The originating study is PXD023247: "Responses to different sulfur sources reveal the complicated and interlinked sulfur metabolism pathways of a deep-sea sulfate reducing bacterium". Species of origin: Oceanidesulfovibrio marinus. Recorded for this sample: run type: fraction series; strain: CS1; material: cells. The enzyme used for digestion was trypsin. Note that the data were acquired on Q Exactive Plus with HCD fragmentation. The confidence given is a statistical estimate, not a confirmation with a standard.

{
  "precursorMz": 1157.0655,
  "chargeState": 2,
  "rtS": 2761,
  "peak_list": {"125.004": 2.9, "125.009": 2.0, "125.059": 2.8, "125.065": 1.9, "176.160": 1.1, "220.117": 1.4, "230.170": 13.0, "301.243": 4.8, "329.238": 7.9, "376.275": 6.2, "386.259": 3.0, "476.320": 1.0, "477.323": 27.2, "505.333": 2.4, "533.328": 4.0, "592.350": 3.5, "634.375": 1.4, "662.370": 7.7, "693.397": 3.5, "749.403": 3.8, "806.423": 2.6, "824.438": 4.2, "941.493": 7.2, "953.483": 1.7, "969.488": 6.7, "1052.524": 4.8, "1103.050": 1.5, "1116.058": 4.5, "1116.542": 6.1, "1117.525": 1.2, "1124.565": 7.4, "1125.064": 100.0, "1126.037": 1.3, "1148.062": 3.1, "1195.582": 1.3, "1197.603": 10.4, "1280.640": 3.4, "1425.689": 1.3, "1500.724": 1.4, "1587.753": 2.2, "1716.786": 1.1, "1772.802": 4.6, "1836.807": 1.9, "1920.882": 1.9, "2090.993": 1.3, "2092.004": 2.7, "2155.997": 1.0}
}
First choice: (tmt)-VGFESGYM(ox)PFEMTDTK(tmt) - near certain, 99%
Mods: a TMT 6/10/11-plex tag on the N-terminus, oxidation on M8 and a TMT 6/10/11-plex tag on K16 | Molecular formula: C98[13C]8H159N19[15N]2O32S2 | Mass error: +2.3 ppm | Cleavages seen: 14 of 15 | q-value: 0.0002 | Protein: Amino acid ABC transporter substrate-binding protein (DQK91_19230, A0A6P1ZBH2) | Position in protein: 42-57 | Order not shown by the fragments: P9-F10
Peak identities:
376.275  y1
477.323  y2
592.350  y3
693.397  y4
824.438  y5
953.483  y6
1197.603  y8
329.238  b1
386.259  b2
533.328  b3
662.370  b4
749.403  b5
806.423  b6
969.488  b7
1836.807  b14
1280.640  y9-CH4SO
1500.724  y11-CH4SO
1587.753  y12-CH4SO
1920.882  y15-CH4SO
1052.524  b8-CH4SO
1425.689  b11-CH4SO
1772.802  b14-CH4SO
301.243  a1
505.333  a3
634.375  a4
941.493  a7
1125.064  precursor-CH4SO(2+)
1148.062  precursor-H2O(2+)
230.170  intact tag